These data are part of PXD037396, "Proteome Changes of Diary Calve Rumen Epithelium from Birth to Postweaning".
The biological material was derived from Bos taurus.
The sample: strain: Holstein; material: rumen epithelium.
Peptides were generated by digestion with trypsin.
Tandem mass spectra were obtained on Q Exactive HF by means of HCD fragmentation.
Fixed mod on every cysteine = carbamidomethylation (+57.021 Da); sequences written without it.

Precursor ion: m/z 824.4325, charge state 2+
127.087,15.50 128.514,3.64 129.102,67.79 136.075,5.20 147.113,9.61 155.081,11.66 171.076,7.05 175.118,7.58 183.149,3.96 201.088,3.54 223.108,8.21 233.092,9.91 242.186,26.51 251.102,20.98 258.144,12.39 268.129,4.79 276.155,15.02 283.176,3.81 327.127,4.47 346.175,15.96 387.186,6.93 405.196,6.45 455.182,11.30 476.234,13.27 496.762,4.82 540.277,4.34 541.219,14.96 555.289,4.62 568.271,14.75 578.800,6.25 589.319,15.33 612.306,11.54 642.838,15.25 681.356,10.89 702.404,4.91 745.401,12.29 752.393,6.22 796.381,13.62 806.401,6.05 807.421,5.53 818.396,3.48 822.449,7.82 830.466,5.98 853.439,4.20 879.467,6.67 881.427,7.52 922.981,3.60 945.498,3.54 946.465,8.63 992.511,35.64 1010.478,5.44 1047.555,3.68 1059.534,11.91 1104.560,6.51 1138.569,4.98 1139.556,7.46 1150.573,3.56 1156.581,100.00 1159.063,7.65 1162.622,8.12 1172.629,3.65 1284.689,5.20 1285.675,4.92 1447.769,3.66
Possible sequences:
1) YSLKPNDQILAEEK, 0.99
Mods: none | Formula: C73H118N18O25 | Mass error: -0.7 ppm | Cleavages seen: 11 of 13 | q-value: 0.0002 | Source protein: Adenosine kinase (ADK, A0AAA9TAD8) | Taxon: Bos taurus | Observed mass: 1646.850 Da | Residues whose order the peaks leave open: Y1-S2, P5-N6
Peak identities:
ion	m/z
y1-H2O	129.102
immonium Y	136.075
y1	147.113
internal AE	201.088
a2	223.108
b2-H2O	233.092
internal LK	242.186
b2	251.102
y2-H2O	258.144
y2	276.155
internal PND	327.127
b3-H2O	346.175
y3-H2O	387.186
y3	405.196
y4	476.234
internal PNDQI	568.271
y10^2	578.800
y5	589.319
y11^2	642.838
internal PNDQIL	681.356
y6	702.404
b7	818.396
y7	830.466
y8	945.498
b8	946.465
b9	1059.534
y10-H2O	1138.569
y10-NH3	1139.556
y10	1156.581
b10	1172.629
y11	1284.689